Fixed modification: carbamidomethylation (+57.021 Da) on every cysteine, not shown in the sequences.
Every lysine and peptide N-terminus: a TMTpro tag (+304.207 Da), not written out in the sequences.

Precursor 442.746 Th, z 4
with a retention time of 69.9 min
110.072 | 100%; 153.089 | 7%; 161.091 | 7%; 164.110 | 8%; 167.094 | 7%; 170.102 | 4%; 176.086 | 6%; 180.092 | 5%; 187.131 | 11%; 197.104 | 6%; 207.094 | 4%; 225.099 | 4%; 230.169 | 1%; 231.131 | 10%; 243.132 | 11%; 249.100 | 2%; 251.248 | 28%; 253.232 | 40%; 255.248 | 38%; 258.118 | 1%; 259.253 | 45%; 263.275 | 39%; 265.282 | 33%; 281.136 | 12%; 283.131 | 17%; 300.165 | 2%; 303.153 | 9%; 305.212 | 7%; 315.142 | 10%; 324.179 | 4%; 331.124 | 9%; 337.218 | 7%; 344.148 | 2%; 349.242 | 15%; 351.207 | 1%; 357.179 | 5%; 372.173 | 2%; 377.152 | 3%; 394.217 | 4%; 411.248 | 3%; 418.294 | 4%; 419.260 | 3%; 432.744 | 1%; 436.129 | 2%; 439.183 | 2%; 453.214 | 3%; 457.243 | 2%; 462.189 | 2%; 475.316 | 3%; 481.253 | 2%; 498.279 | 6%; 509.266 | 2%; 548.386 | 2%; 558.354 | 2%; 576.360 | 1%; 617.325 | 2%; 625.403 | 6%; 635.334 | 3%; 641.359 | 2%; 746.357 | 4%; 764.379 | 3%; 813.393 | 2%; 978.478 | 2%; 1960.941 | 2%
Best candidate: LGTTIDVEHSHVR
Conf.: 0.99
Chemical formula: C70[13C]7H127N21[15N]2O24
Calculated monoisotopic mass: 1766.9600 Da
Order taken from the database: T4-I5, D6-V7, H11-R13
Fragment ions: 110.072 is immonium H | 305.212 is intact tag | 498.279 is y4 | 394.217 is y3-17 | 418.294 is b1 | 746.357 is y6-18 | 475.316 is b2 | 635.334 is y5 | 411.248 is y3 | 764.379 is y6 | 617.325 is y5-18 | 481.253 is y4-17 | 558.354 is b3-18 | 978.478 is y8 | 576.360 is b3

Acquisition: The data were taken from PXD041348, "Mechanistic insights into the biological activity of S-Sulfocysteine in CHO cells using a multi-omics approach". organism=Cricetulus griseus. The sample: run type: fraction series; strain: CHO-K1 GS; material: cells; extract: tryptic peptides, high pH reversed-phase fraction; fraction: fraction 2. Proteins were cut into peptides with trypsin. Acquired on timsTOF Pro.